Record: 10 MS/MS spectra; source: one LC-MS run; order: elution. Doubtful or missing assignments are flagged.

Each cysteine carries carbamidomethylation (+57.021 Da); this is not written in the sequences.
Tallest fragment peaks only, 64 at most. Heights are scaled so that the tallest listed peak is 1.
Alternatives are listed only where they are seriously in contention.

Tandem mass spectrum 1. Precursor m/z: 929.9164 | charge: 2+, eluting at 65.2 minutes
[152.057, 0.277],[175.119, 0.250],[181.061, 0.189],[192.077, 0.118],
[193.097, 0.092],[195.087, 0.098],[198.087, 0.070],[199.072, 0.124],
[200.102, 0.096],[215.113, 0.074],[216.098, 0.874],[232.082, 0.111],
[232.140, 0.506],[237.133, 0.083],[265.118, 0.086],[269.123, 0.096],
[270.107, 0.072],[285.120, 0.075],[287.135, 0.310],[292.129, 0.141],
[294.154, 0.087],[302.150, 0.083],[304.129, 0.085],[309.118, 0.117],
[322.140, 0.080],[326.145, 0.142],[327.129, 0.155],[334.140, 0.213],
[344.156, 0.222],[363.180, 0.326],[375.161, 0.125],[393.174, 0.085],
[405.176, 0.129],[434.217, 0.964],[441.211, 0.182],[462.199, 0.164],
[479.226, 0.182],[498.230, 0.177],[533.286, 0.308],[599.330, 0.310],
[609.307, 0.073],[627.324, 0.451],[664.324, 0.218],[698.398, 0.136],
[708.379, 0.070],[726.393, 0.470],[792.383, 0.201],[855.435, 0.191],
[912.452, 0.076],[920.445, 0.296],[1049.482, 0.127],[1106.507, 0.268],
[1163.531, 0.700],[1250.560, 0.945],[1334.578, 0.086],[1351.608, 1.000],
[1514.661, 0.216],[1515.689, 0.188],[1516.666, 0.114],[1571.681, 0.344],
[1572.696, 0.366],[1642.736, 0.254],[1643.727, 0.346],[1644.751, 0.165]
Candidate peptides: {"SQAGYTSGGEQQMVAMGR isolated at M+1": "99%"}
Elemental formula: C74H120N24O28S2 | Organism: Ruegeria pomeroyi | Measured neutral mass: 1857.818 Da (M+1 peak)
Peak labels: y1 175.119 | b2-H2O 198.087 | b2-NH3 199.072 | QA internal 200.102 | y2-NH3 215.113 | b2 216.098 | y2 232.140 | YT internal 265.118 | b3-H2O 269.123 | b3-NH3 270.107 | b3 287.135 | AGY internal 292.129 | GYT-H2O internal 304.129 | GYT internal 322.140 | b4-H2O 326.145 | b4-NH3 327.129 | b4 344.156 | y3 363.180 | AGYT internal 393.174 | y4 434.217 | y5 533.286 | y6 664.324 | y7 792.383 | y8 920.445 | y9 1049.482 | y10 1106.507 | y11 1163.531 | y12 1250.560 | y13-NH3 1334.578 | y13 1351.608 | y14 1514.661 | y15 1571.681 | y15 isotope 1572.696 | y16 1642.736 | y16 isotope 1643.727

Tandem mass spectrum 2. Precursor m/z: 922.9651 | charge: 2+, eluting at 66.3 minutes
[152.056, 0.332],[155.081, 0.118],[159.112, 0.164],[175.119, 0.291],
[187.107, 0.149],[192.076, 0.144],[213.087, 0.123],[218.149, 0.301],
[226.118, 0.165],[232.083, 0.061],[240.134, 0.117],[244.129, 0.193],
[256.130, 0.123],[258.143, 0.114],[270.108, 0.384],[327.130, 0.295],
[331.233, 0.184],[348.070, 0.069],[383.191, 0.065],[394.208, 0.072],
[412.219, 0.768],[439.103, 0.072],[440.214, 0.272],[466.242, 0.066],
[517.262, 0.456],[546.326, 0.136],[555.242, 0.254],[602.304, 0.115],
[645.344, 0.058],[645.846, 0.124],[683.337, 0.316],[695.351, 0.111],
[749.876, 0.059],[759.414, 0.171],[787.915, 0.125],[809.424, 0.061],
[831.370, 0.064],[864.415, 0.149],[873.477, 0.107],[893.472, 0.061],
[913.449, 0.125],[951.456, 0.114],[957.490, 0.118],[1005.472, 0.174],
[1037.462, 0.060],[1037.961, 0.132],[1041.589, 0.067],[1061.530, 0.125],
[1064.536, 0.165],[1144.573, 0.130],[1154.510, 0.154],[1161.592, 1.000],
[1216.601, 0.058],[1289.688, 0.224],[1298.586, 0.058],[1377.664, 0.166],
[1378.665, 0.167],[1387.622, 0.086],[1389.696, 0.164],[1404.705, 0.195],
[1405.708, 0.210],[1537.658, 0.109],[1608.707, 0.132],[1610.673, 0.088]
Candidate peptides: {"GPDGIDKPLSCSASQLAK isolated at M+1": "99%"}
Elemental formula: C77H130N22O28S | Organism: Ruegeria pomeroyi | Measured neutral mass: 1843.916 Da (M+1 peak)
Peak labels: b2 155.081 | PD internal 213.087 | y2 218.149 | DK internal 244.129 | b3 270.108 | b4 327.130 | y3 331.233 | PDGI internal 383.191 | a5 412.219 | b5 440.214 | y5 546.326 | b6 555.242 | y12^2 645.344 | y12^2 isotope 645.846 | b7 683.337 | y14^2 759.414 | y15^2 787.915 | y8 864.415 | b9 893.472 | parent-H2O^2 913.449 | y9 951.456 | y10 1064.536 | y11-NH3 1144.573 | y11 1161.592 | y12 1289.688 | b13 1298.586 | y13 1404.705 | y13 isotope 1405.708

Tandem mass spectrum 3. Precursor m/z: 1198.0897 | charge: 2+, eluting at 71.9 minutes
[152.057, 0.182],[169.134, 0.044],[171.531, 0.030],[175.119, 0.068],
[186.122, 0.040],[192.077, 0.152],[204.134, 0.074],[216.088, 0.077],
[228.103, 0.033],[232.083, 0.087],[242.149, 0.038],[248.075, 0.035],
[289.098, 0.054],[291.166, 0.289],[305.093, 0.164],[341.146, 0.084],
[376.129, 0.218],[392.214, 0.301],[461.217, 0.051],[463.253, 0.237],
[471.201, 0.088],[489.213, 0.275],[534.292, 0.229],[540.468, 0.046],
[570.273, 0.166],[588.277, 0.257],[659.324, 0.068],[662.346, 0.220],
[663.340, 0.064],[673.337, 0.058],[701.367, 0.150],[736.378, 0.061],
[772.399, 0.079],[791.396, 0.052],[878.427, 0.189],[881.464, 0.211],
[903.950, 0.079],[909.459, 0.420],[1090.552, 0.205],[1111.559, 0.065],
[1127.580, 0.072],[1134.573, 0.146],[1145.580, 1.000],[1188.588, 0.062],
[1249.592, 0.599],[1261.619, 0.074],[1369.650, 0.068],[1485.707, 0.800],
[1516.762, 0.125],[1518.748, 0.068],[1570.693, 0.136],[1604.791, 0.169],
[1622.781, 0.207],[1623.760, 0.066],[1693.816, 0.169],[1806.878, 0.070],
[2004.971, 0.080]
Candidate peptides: {"SCGALVIAHPQDPGLSEGAAATSGK isolated at M+1": "99%"}
Elemental formula: C100H164N30O36S | Organism: Ruegeria pomeroyi | Measured neutral mass: 2394.165 Da (M+1 peak)
Peak labels: y2-H2O 186.122 | y2 204.134 | GAL internal 242.149 | CGA internal 289.098 | y3 291.166 | b3 305.093 | PQD internal 341.146 | b4 376.129 | y4 392.214 | a5 461.217 | y5 463.253 | b5-H2O 471.201 | b5 489.213 | y6 534.292 | b6-H2O 570.273 | b6 588.277 | y8 662.346 | b7 701.367 | b8 772.399 | y9 791.396 | y10 878.427 | a9 881.464 | y19^2 903.950 | b9 909.459 | y13-H2O 1127.580 | b11 1134.573 | y13 1145.580 | parent-H2O^2 1188.588 | b12 1249.592 | y16 1485.707 | b15 1516.762 | y17-H2O 1604.791 | y17 1622.781 | y18 1693.816 | y19 1806.878

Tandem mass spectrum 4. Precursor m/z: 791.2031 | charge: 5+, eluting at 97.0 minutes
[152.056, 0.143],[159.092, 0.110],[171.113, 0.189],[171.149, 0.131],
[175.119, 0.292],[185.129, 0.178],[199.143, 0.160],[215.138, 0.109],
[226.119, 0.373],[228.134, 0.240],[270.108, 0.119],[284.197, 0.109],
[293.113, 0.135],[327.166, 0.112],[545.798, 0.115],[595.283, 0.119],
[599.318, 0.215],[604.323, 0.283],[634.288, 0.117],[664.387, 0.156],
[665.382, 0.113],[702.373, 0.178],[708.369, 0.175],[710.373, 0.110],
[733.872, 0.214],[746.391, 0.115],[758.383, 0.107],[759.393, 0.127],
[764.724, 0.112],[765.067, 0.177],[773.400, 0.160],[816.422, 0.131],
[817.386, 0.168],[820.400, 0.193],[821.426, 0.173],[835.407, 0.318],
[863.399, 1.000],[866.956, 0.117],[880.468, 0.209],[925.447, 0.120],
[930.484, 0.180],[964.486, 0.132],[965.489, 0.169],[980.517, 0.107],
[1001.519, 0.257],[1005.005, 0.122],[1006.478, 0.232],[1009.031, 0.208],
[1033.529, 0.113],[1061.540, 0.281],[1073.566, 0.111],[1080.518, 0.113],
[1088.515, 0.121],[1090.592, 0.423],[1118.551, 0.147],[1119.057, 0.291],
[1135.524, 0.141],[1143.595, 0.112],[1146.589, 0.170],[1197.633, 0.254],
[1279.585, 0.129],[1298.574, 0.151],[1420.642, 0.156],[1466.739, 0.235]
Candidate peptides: {"FRTNDTGAPQTEGLGLGLGGENGLKPGDPVALDQHYVR isolated at M+2": "85%"}
Elemental formula: C171H269N51O57 | Organism: Ruegeria pomeroyi | Measured neutral mass: 3950.979 Da (M+2 peak)
Peak labels: y1 175.119 | GAP internal 226.119 | GLG internal 228.134 | PGD internal 270.108 | LGL internal 284.197 | PQT internal 327.166 | b11^2 595.283 | y10^2 599.318 | b5 634.288 | y5 702.373 | y13^2 733.872 | y22^3 764.724 | y6 817.386 | y24^3 821.426 | a8 835.407 | b8 863.399 | y7 930.484 | y8 1001.519 | y20^2 1061.540 | b10 1088.515 | y22^2 1146.589 | y10 1197.633 | y13 1466.739

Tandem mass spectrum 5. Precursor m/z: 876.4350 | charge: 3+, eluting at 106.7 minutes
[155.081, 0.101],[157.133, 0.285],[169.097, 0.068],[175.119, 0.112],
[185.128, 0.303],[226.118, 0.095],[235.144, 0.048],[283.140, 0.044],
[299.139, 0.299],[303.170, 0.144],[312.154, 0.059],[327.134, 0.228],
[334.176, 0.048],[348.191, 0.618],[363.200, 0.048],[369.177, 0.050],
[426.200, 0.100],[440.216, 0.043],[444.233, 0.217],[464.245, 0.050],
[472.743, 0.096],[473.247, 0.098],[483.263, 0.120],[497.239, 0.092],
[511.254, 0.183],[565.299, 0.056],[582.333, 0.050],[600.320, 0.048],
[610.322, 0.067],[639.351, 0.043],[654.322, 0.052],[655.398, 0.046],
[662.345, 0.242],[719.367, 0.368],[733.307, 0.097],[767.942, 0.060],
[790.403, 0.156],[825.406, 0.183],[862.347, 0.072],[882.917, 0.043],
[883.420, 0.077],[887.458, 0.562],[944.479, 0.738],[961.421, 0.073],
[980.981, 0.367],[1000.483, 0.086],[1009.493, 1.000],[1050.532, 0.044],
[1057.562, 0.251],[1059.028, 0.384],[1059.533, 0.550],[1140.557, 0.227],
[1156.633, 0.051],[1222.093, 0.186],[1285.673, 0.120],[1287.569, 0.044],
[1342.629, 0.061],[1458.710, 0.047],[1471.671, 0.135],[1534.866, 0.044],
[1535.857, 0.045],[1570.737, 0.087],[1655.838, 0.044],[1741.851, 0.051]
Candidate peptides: {"AIYYVGPVDAVGDEVIGPAGPTTSTR with a sodium ion in place of a proton (+21.982 Da) (unlocalised)": "90%"}
Organism: Ruegeria pomeroyi | Measured neutral mass: 2626.283 Da
Peak labels: GP internal 155.081 | a2 157.133 | PA internal 169.097 | y1 175.119 | b2 185.128 | GPA internal 226.118 | GPAG internal 283.140 | YY-CO internal 299.139 | YY internal 327.134 | b3 348.191 | y3 363.200 | YYV internal 426.200 | IYY internal 440.216 | y9^2 444.233 | y4 464.245 | y10^2 472.743 | y10^2 isotope 473.247 | a4 483.263 | b4 511.254 | y5 565.299 | b5 610.322 | y6 662.345 | y7 719.367 | y8 790.403 | y18^2 882.917 | y18^2 isotope 883.420 | y9 887.458 | y10 944.479 | y20^2 980.981 | b9 1000.483 | y21^2 1009.493 | y11 1057.562 | y22^2 1059.028 | y22^2 isotope 1059.533 | y23^2 1140.557 | y12 1156.633 | y24^2 1222.093 | y13 1285.673 | b13 1342.629 | b14 1471.671 | b15 1570.737

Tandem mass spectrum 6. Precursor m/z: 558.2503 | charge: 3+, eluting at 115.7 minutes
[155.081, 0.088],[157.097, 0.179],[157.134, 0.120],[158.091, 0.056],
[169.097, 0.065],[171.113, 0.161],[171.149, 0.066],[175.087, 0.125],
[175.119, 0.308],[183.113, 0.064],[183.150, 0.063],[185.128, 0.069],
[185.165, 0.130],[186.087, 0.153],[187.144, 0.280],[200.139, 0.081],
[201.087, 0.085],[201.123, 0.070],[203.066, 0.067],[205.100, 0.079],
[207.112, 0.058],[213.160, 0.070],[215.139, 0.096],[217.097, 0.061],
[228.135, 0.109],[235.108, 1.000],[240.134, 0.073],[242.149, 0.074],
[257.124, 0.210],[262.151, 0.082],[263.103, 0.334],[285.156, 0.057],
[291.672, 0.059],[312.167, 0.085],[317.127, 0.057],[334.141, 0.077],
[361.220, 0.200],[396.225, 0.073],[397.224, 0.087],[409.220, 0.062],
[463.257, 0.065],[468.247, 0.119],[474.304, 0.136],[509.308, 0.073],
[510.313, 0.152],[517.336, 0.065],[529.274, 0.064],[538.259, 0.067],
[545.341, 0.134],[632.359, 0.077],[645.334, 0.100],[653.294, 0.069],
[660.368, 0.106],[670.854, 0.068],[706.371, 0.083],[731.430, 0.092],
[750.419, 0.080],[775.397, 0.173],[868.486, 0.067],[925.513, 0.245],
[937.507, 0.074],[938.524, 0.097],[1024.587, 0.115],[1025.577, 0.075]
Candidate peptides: {"SDFDMMGLDDALVSR isolated at M+1": "99%"}
Elemental formula: C69H110N18O26S2 | Organism: Ruegeria pomeroyi | Measured neutral mass: 1671.729 Da (M+1 peak)
Peak labels: y1-NH3 158.091 | y1 175.119 | b2 203.066 | y2 262.151 | y3 361.220 | y4 474.304 | y5 545.341 | y12-NH3^2 653.294 | y6 660.368 | y7 775.397

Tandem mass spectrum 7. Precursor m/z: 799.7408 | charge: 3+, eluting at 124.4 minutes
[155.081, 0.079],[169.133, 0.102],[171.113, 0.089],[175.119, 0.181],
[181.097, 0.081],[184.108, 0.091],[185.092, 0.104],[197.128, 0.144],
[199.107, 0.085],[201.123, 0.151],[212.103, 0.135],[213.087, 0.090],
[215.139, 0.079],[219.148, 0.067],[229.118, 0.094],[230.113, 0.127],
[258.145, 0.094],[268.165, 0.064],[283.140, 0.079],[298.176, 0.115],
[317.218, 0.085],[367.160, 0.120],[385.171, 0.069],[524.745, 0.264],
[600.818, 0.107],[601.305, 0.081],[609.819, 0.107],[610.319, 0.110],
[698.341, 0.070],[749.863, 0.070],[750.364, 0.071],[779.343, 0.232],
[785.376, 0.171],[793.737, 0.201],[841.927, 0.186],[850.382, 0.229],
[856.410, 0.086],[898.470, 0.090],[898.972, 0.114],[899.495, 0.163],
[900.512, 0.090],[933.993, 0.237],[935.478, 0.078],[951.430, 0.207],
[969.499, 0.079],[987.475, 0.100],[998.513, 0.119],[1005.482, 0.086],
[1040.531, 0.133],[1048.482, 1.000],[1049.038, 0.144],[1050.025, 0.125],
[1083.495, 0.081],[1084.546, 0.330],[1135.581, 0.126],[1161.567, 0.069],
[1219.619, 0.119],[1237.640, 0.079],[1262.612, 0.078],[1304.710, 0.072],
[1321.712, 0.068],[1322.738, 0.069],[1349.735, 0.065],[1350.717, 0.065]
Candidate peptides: no confident match
Measured neutral mass: 2396.201 Da

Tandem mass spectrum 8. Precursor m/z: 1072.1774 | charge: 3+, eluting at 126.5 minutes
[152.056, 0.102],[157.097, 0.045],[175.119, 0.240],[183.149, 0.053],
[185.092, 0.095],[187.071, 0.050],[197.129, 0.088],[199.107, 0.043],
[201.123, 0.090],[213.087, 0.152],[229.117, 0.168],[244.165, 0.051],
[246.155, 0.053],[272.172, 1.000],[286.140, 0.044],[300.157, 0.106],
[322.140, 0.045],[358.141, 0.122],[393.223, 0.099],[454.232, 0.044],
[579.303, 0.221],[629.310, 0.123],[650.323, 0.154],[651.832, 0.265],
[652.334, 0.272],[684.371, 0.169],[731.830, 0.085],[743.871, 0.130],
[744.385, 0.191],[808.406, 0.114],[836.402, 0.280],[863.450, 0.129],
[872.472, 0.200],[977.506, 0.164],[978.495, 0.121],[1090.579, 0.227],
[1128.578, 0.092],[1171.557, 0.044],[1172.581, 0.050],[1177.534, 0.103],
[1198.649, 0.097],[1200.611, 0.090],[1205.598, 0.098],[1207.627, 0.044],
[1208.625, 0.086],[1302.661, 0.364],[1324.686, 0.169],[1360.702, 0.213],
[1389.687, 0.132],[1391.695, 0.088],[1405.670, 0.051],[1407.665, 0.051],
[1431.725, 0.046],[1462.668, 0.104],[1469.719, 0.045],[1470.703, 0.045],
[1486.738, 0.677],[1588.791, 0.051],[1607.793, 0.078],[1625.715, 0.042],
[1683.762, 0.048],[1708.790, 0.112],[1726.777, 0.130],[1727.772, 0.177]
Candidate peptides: {"VEGNLHWPDEIDGYTPSPDLNGNIWFAR isolated at M+2": "99%"}
Elemental formula: C146H206N38O45 | Organism: Ruegeria pomeroyi | Measured neutral mass: 3213.510 Da (M+2 peak)
Peak labels: PS-CO internal 157.097 | y1 175.119 | PS internal 185.092 | EG internal 187.071 | TP internal 199.107 | a2 201.123 | PD internal 213.087 | b2 229.117 | y2 246.155 | b3 286.140 | GYT internal 322.140 | y3 393.223 | y4 579.303 | b6 650.323 | y11^2 651.832 | y11^2 isotope 652.334 | b13^2 731.830 | y13^2 743.871 | a7 808.406 | b7 836.402 | y7 863.450 | y8 977.506 | y9 1090.579 | b10 1177.534 | y10 1205.598 | y11 1302.661 | y12 1389.687 | b13 1462.668 | y13-NH3 1469.719 | y13 1486.738 | b14 1625.715 | b15 1726.777 | b15 isotope 1727.772

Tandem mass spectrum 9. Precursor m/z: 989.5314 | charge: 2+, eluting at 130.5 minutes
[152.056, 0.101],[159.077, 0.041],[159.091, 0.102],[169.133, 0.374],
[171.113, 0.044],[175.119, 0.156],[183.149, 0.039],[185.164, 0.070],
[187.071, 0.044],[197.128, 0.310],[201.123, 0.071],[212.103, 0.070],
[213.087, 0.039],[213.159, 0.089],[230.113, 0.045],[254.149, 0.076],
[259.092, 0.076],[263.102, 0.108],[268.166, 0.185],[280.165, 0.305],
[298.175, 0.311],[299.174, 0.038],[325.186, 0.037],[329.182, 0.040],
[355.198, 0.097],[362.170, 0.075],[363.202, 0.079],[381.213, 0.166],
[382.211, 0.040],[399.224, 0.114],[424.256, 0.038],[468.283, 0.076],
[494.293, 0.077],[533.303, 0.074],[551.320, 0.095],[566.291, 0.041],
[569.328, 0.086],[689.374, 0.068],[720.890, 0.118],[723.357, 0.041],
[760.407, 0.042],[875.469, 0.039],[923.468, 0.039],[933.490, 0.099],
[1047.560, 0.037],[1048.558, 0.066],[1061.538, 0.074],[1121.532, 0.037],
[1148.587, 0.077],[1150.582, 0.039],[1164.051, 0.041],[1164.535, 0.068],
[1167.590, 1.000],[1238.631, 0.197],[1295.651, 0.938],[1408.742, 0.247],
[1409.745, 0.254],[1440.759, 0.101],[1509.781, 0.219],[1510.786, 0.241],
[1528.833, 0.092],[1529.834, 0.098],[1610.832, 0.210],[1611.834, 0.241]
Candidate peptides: {"GLPVTTLGAPFYAGWGLTR isolated at M+1": "99%"}
Elemental formula: C94H141N23O24 | Organism: Ruegeria pomeroyi | Measured neutral mass: 1977.048 Da (M+1 peak)
Peak labels: Imm-W 159.091 | PV-CO internal 169.133 | b2 171.113 | y1 175.119 | PV internal 197.128 | VT internal 201.123 | b3 268.166 | PVT-H2O internal 280.165 | PVT internal 298.175 | PVTT internal 399.224 | b5 468.283 | b6-H2O 551.320 | b6 569.328 | y6 689.374 | y7 760.407 | y8 923.468 | y10-NH3 1150.582 | y10 1167.590 | y11 1238.631 | y12 1295.651 | y13 1408.742 | y13 isotope 1409.745 | y14 1509.781 | y14 isotope 1510.786 | y15 1610.832 | y15 isotope 1611.834

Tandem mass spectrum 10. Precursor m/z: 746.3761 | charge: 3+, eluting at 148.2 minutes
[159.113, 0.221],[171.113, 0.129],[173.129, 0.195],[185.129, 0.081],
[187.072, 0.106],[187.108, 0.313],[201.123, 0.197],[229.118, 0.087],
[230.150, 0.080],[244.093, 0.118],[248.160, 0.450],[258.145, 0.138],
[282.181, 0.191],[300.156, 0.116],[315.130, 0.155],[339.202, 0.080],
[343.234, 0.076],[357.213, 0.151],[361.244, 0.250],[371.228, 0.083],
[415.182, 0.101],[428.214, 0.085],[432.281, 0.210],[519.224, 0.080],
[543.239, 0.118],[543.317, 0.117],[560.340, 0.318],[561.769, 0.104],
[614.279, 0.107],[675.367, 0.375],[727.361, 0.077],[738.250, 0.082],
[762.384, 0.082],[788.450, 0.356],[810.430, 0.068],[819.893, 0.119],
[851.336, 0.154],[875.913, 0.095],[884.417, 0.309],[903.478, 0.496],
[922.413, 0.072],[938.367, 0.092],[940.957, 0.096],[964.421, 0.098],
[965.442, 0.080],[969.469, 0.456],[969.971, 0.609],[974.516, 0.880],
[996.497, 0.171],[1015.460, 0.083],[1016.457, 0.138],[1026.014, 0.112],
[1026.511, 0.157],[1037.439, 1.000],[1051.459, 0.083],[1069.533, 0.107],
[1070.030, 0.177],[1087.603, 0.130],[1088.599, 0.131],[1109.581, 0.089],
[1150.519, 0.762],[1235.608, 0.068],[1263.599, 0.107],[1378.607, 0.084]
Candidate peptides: {"VSIGIEDADDLIADLDQALTK with a sodium ion in place of a proton (+21.982 Da); the site is not settled": "90%"}
Organism: Ruegeria pomeroyi | Measured neutral mass: 2236.106 Da
Peak labels: a2 159.113 | IG internal 171.113 | SI-CO internal 173.129 | IA internal 185.129 | DA internal 187.072 | b2 187.108 | SI internal 201.123 | DL internal 229.118 | y2-H2O 230.150 | DQ internal 244.093 | y2 248.160 | SIG internal 258.145 | b3-H2O 282.181 | GIE internal 300.156 | DQA internal 315.130 | b4-H2O 339.202 | y3-H2O 343.234 | b4 357.213 | y3 361.244 | SIGI internal 371.228 | GIED internal 415.182 | LDQA internal 428.214 | y4 432.281 | y5-NH3 543.317 | y5 560.340 | y6 675.367 | y14^2 762.384 | y7 788.450 | y15^2 819.893 | y16^2 884.417 | y8 903.478 | y17^2 940.957 | y18^2 969.469 | y18^2 isotope 969.971 | y9 974.516 | y19^2 1026.014 | y19^2 isotope 1026.511 | b10 1037.439 | y20^2 1069.533 | y20^2 isotope 1070.030 | y10 1087.603 | y10 isotope 1088.599 | b11 1150.519 | a12 1235.608 | b12 1263.599

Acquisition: Species listed for the study: Alteromonas macleodii and Ruegeria pomeroyi DSS-3. Sample details: strain: DSS-3; material: cells; medium: glucose + acetate. Enzyme: trypsin. Which instrument? Orbitrap Fusion.